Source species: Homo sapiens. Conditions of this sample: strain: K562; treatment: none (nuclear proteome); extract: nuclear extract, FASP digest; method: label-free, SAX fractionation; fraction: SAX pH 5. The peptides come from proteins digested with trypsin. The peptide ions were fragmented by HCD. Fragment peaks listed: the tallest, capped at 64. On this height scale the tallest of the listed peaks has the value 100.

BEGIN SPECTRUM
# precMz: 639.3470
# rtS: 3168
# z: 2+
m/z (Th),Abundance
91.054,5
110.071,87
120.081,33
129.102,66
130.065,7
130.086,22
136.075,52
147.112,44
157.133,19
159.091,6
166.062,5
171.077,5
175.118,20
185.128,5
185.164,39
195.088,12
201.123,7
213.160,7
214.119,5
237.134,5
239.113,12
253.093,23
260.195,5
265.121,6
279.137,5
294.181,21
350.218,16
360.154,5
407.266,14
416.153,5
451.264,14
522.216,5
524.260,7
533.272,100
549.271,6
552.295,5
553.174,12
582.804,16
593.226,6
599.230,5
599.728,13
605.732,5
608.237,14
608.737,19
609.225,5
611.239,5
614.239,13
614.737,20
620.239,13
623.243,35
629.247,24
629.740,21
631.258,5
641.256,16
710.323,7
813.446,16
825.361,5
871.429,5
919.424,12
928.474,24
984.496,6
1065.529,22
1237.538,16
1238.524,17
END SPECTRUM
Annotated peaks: 147.112 y1 +K; 294.181 y2 +F; 407.266 y3 +I; 813.446 y6 +YKD; 928.474 y7 +D; 1065.529 y8 +H; 533.272 y8²⁺; 582.804 y9²⁺ +V; 213.160 b2 +IV; 350.218 b3 +H; 871.429 b7; 129.102 y1-H2O; 130.086 y1-NH3; 524.260 y8-H2O²⁺; 185.164 a2; 237.134 int VH; 253.093 int HD; 416.153 int HDY; 522.216 int DYKD; 110.071 imm(H); 120.081 imm(F); 136.075 imm(Y)
Candidate: IVHDYKDIFK, probability 0.99
Modifications: none
Chemical formula: C61H92N14O16
Calculated mass: 1276.6816 Da
Mass error: -1.7 ppm
Cleavages seen: 7 of 9
From protein: Histone acetyltransferase p300 (EP300, Q09472)
Location: 1479-1488
Measured neutral mass: 1276.679 Da
Order taken from the database: Y5-D7